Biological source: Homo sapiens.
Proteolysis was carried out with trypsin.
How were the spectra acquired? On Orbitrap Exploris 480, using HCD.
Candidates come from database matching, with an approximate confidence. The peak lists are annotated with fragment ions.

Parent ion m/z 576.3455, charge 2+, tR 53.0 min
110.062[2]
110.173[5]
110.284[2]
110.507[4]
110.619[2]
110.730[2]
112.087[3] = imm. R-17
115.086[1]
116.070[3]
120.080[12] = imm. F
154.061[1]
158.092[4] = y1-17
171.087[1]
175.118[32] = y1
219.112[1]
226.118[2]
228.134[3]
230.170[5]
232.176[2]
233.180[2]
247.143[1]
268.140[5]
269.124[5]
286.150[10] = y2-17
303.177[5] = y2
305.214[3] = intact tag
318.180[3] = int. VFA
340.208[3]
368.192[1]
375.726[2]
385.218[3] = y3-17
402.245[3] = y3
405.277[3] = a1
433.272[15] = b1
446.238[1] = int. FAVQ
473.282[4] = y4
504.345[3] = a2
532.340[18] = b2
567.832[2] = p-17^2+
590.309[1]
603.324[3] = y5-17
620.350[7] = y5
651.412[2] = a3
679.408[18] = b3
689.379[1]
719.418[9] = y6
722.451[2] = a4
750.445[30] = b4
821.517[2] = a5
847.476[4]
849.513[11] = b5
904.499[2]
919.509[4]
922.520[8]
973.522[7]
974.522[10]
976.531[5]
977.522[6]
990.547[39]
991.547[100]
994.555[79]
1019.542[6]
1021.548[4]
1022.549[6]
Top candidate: [TMTpro]-QVFAVQR
Probability: 99%
Modified residues: a TMTpro tag on the N-terminus
Formula: C46[13C]7H87N13[15N]2O13
Theoretical neutral mass: 1150.6783 Da
Explained intensity: 38%
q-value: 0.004
Protein match: Neutrophil elastase (ELANE, P08246)
Position in protein: 97-103
Protein's organism: Homo sapiens